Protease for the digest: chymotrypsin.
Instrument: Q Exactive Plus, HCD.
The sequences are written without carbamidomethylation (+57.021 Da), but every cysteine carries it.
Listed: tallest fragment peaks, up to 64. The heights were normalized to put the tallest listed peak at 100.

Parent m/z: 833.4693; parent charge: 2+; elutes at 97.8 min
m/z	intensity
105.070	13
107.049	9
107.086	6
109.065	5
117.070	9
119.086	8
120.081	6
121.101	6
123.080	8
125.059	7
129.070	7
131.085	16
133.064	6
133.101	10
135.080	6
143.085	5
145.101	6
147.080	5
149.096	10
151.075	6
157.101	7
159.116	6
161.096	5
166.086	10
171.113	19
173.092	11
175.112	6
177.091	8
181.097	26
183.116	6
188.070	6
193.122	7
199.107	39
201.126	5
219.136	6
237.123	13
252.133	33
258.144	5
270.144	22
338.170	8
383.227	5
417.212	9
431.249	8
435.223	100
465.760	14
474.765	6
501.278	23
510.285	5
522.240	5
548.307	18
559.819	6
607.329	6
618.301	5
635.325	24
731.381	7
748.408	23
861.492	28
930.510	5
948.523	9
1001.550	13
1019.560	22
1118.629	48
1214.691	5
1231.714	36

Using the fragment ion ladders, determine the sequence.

Precursor (2+) at m/z 833.4693: neutral mass 1664.924 Da.

y ladder from the C-terminus, baseline water + proton = 19.018:
y1 166.086: +147.068 = F
y2 237.123: +71.037 = A
y3 338.170: +101.047 = T
y4 435.223: +97.053 = P
y5 548.307: +113.084 = L/I
Subtracting the last y ion from MH+: 1117.62 = a gap that this step does not resolve

b ladder (N-terminus first), start = proton (1.007):
b 522.240: +521.233 = a gap that this step does not resolve
b 635.325: +113.085 = L/I
b 748.408: +113.083 = L/I
b 861.492: +113.084 = L/I
b 948.523: +87.031 = S
b 1019.560: +71.037 = A
b 1118.629: +99.069 = V
b 1231.714: +113.085 = L/I

Reading, N- to C-terminus: <521.233>LLLSAVLPTAF (unresolved stretches are given as masses). Any L could be I.

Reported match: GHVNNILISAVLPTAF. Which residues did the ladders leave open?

- GHVNN: calculated 521.235, observed 521.233
Calculated mass 1664.925 Da; observed 1664.924 Da.

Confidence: 99%
Annotated peaks: 166.086 y1, 237.123 y2, 338.170 y3, 435.223 y4, 548.307 y5, 522.240 b5, 635.325 b6, 748.408 b7, 861.492 b8, 431.249 b8^2, 948.523 b9, 474.765 b9^2, 1019.560 b10, 510.285 b10^2, 1118.629 b11, 559.819 b11^2, 1231.714 b12, 417.212 y4-H2O, 618.301 b6-NH3, 731.381 b7-NH3, 930.510 b9-H2O, 465.760 b9-H2O^2, 1001.550 b10-H2O, 501.278 b10-H2O^2, 1214.691 b12-NH3, 607.329 a6, 171.113 internal-AV, 173.092 internal-TA, 181.097 internal-PT-H2O, 199.107 internal-PT, 252.133 internal-PTA-H2O, 258.144 internal-SAV, 270.144 internal-PTA, 383.227 internal-LPTA, 120.081 Imm-F